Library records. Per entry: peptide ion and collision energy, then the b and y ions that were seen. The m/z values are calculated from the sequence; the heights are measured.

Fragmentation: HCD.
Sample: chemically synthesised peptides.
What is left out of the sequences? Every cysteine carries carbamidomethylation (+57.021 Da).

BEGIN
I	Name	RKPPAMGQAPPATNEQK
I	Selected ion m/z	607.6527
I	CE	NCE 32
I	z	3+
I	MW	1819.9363
n & m/z (Th) & Intensity & ion \\
1 & 147.113 & 46 & y1 \\
2 & 275.171 & 42 & y2 \\
3 & 275.677 & 25 & b5++ \\
4 & 285.203 & 21 & b2 \\
5 & 341.197 & 51 & b6++ \\
6 & 369.708 & 15 & b7++ \\
7 & 394.201 & 141 & y7++ \\
8 & 433.737 & 170 & b8++ \\
9 & 442.727 & 899 & y8++ \\
10 & 469.255 & 231 & b9++ \\
11 & 478.246 & 12 & y9++ \\
12 & 517.782 & 49 & b10++ \\
13 & 550.346 & 44 & b5 \\
14 & 619.305 & 53 & y5 \\
15 & 652.351 & 11 & b13++ \\
16 & 681.386 & 38 & b6 \\
17 & 690.342 & 43 & y6 \\
18 & 738.408 & 50 & b7 \\
19 & 768.877 & 11 & y15++ \\
20 & 773.893 & 21 & b15++ \\
21 & 787.394 & 472 & y7 \\
22 & 866.466 & 122 & b8 \\
23 & 884.447 & 1000 & y8 \\
24 & 937.504 & 326 & b9 \\
25 & 955.484 & 149 & y9 \\
26 & 1140.564 & 28 & y11 \\
END

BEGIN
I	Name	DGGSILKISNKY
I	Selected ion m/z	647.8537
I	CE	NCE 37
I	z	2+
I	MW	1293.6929
n & m/z (Th) & Intensity & ion \\
1 & 173.056 & 622 & b2 \\
2 & 182.081 & 133 & y1 \\
3 & 230.077 & 754 & b3 \\
4 & 310.176 & 400 & y2 \\
5 & 317.109 & 1000 & b4 \\
6 & 376.719 & 18 & y6++ \\
7 & 424.219 & 98 & y3 \\
8 & 430.193 & 257 & b5 \\
9 & 433.261 & 22 & y7++ \\
10 & 489.803 & 15 & y8++ \\
11 & 511.251 & 264 & y4 \\
12 & 533.319 & 24 & y9++ \\
13 & 543.277 & 138 & b6 \\
14 & 561.830 & 10 & y10++ \\
15 & 590.340 & 29 & y11++ \\
16 & 624.335 & 156 & y5 \\
17 & 671.372 & 44 & b7 \\
18 & 752.430 & 261 & y6 \\
19 & 784.456 & 180 & b8 \\
20 & 865.514 & 237 & y7 \\
21 & 871.488 & 71 & b9 \\
22 & 978.598 & 52 & y8 \\
23 & 985.531 & 49 & b10 \\
24 & 1065.630 & 19 & y9 \\
END

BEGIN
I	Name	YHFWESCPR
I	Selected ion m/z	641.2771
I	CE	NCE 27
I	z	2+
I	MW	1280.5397
n & m/z (Th) & Intensity & ion \\
1 & 175.119 & 3 & y1 \\
2 & 272.172 & 24 & y2 \\
3 & 301.130 & 758 & b2 \\
4 & 432.202 & 18 & y3 \\
5 & 448.198 & 281 & b3 \\
6 & 491.216 & 3 & y7++ \\
7 & 519.234 & 91 & y4 \\
8 & 559.745 & 389 & y8++ \\
9 & 634.277 & 22 & b4 \\
10 & 648.277 & 124 & y5 \\
11 & 763.320 & 26 & b5 \\
12 & 834.356 & 430 & y6 \\
13 & 850.352 & 8 & b6 \\
14 & 981.425 & 1000 & y7 \\
15 & 1010.383 & 9 & b7 \\
16 & 1118.484 & 4 & y8 \\
END